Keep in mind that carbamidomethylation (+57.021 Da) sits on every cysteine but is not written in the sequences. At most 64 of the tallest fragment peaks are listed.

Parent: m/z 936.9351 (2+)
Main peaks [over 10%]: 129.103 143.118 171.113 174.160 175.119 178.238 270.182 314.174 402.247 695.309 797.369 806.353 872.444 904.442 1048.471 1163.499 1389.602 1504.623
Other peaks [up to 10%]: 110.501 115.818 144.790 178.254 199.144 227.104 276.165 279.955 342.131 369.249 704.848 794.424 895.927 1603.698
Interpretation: AVVVDPEDIECEDLNR - firm
Mods: only the fixed ones
Formula: C77H125N21O31S
Precursor mass error: -0.8 ppm
Explained intensity: 54%
Bond coverage: 9 of 15
Protein: NADPH--cytochrome P450 reductase (emb-8, Q09590)
Species: Caenorhabditis elegans
Observed mass: 1871.856 Da
Order not fixed by the main ion series: A1-V2, P6-E7, I9-E10, C11-D13, L14-N15
Peaks accounted for:
| m/z | ion |
|---|---|
| 143.12 | a2 |
| 171.11 | b2 |
| 175.12 | y1 |
| 199.14 | int. VV |
| 227.10 | int. PE |
| 270.18 | b3 |
| 314.17 | int. VVD |
| 342.13 | int. DPE |
| 369.25 | b4 |
| 402.25 | y3 |
| 695.31 | y11++ |
| 806.35 | y6 |
| 1048.47 | y8 |
| 1163.50 | y9 |
| 1389.60 | y11 |
| 1504.62 | y12 |
| 1603.70 | y13 |

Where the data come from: Taxon: Caenorhabditis elegans. Conditions of this sample: material: whole body; genotype: wild type; treatment: Escherichia coli OP50 (control); time: 12 h post L4 (young adult); medium: peptone-free medium plates. The protease here was trypsin. Fragment spectra were generated by HCD and measured on Orbitrap Fusion Lumos.